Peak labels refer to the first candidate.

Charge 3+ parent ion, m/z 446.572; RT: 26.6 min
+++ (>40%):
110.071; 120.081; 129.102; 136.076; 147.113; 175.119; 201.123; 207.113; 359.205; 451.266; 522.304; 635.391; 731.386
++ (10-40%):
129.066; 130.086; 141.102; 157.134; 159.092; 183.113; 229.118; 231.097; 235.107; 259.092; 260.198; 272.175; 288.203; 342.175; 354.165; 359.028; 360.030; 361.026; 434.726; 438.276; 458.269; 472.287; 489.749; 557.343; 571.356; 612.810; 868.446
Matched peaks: 110.071 is imm(H); 175.119 is y1; 201.123 is a2; 229.118 is b2; 342.175 is y3-NH3; 359.205 is y3; 434.726 is y7++; 472.287 is y4; 489.749 is y8-H2O++; 571.356 is y5; 612.810 is y10++; 731.386 is y6; 868.446 is y7
Ranked matches: {"LDLQHC(+57.02)VLPSR": "99%"}
Elemental formula: C57H96N18O17S
Theoretical neutral mass: 1336.6922 Da
Matched intensity: 39%
Backbone bonds with an ion: 8 of 10
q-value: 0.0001
Species: Homo sapiens
Precursor neutral mass: 1336.694 Da

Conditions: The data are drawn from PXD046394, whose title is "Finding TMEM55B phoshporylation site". Organism of origin: Homo sapiens. Conditions of this sample: strain: U2OS; material: cells; genotype: TMEM55B wild type-GFP expression (adenovirus); extract: GFP pull-down, gel band, chymotrypsin digest. Acquired on Orbitrap Fusion Lumos with HCD.